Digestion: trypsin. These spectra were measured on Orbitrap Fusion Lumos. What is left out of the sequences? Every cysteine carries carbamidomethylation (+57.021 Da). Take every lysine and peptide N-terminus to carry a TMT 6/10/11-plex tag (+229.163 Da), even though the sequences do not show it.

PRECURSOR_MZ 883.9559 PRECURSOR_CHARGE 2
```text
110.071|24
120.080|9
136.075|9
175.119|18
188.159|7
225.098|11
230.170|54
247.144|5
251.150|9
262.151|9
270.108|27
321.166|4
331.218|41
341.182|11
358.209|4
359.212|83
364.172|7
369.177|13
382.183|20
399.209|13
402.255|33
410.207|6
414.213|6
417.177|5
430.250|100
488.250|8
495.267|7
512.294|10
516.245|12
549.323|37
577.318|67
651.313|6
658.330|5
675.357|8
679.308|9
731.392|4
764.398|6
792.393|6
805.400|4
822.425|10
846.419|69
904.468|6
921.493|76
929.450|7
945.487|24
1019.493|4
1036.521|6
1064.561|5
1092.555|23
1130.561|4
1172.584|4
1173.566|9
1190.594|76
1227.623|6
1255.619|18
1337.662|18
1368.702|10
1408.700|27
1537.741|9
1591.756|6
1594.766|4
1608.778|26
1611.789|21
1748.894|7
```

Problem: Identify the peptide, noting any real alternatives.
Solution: EAFPGDVFYLHSR
Assignment confidence: near certain

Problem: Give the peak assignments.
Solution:
| m/z | ion |
|---|---|
| 110.071 | immonium H |
| 120.080 | immonium F |
| 136.075 | immonium Y |
| 175.119 | y1 |
| 225.098 | int(HS) |
| 230.170 | intact tag |
| 247.144 | int(VF) |
| 251.150 | int(LH) |
| 262.151 | y2 |
| 270.108 | int(PGD) |
| 331.218 | a1 |
| 359.212 | b1 |
| 369.177 | int(PGDV) |
| 382.183 | y3-NH3 |
| 399.209 | y3 |
| 402.255 | a2 |
| 410.207 | int(VFY) |
| 414.213 | int(YLH) |
| 417.177 | int(FPGD) |
| 430.250 | b2 |
| 495.267 | y4-NH3 |
| 512.294 | y4 |
| 516.245 | int(PGDVF) |
| 549.323 | a3 |
| 577.318 | b3 |
| 658.330 | y5-NH3 |
| 675.357 | y5 |
| 679.308 | int(PGDVFY) |
| 731.392 | b5 |
| 805.400 | y6-NH3 |
| 822.425 | y6 |
| 846.419 | b6 |
| 904.468 | y7-NH3 |
| 921.493 | y7 |
| 945.487 | b7 |
| 1019.493 | y8-NH3 |
| 1036.521 | y8 |
| 1064.561 | a8 |
| 1092.555 | b8 |
| 1172.584 | y10-H2O |
| 1173.566 | y10-NH3 |
| 1190.594 | y10 |
| 1227.623 | a9 |
| 1255.619 | b9 |
| 1337.662 | y11 |
| 1368.702 | b10 |
| 1408.700 | y12 |

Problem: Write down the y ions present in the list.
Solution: y1, y2, y3, y4, y5, y6, y7, y8, y10, y11 and y12.

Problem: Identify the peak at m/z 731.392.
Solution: That's b5 at m/z 731.392, in other words the first 5 residues (EAFPG), charge 1+.